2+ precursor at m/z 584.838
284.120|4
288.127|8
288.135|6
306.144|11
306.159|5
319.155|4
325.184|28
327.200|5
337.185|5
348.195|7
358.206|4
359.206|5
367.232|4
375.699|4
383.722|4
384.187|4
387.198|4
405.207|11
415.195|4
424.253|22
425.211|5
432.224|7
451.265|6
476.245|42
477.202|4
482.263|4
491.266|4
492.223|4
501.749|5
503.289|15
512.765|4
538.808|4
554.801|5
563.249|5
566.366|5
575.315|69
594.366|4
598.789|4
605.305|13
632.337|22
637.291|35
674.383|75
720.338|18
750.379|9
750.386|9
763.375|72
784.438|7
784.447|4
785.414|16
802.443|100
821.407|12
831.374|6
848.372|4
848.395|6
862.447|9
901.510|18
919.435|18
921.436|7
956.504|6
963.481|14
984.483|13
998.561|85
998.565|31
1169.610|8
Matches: {"GLPVQVVAETR": "99%"}
Calculated monoisotopic mass: 1167.6612 Da
Explained intensity: 47%
Bond coverage: 7 of 10
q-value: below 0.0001
Source protein: Cell division protein DipI (dipI, A0A0H3CDB6)
Precursor neutral mass: 1167.661 Da
Stretches of unproven order: G1-L2, E9-R11
Peak labels:
284.120|4 unknown
288.127|8 unknown
288.135|6 unknown
306.144|11 unknown
306.159|5 unknown
319.155|4 unknown
325.184|28 internal-PVQ
327.200|5 internal-VQV
337.185|5 unknown
348.195|7 unknown
358.206|4 unknown
359.206|5 unknown
367.232|4 b4
375.699|4 unknown
383.722|4 unknown
384.187|4 unknown
387.198|4 y3-H2O
405.207|11 y3
415.195|4 unknown
424.253|22 internal-PVQV
425.211|5 unknown
432.224|7 unknown
451.265|6 y8 2+
476.245|42 y4
477.202|4 unknown
482.263|4 unknown
491.266|4 y9-NH3 2+
492.223|4 unknown
501.749|5 unknown
503.289|15 unknown
512.765|4 unknown
538.808|4 unknown
554.801|5 unknown
563.249|5 unknown
566.366|5 a6
575.315|69 y5
594.366|4 b6
598.789|4 unknown
605.305|13 unknown
632.337|22 unknown
637.291|35 unknown
674.383|75 y6
720.338|18 unknown
750.379|9 unknown
750.386|9 unknown
763.375|72 unknown
784.438|7 y7-H2O
784.447|4 unknown
785.414|16 y7-NH3
802.443|100 y7
821.407|12 unknown
831.374|6 unknown
848.372|4 unknown
848.395|6 unknown
862.447|9 unknown
901.510|18 y8
919.435|18 unknown
921.436|7 unknown
956.504|6 unknown
963.481|14 unknown
984.483|13 unknown
998.561|85 unknown
998.565|31 y9
1169.610|8 unknown
Likely also present: FTAQDIADMR [z=2] - y2 (306.16), y4 (492.22), b5 (563.25), y5 (605.31), y6 (720.34), y7 (848.40), y8 (919.44)

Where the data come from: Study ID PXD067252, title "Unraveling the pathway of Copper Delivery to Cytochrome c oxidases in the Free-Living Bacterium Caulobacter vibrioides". Sample from Caulobacter vibrioides NA1000. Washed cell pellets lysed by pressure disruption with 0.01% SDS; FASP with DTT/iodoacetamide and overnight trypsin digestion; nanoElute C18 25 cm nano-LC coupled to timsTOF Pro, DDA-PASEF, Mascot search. Conditions of this sample: strain: NA1000; material: whole cells. Digestion enzyme: trypsin. Acquisition was done on timsTOF Pro.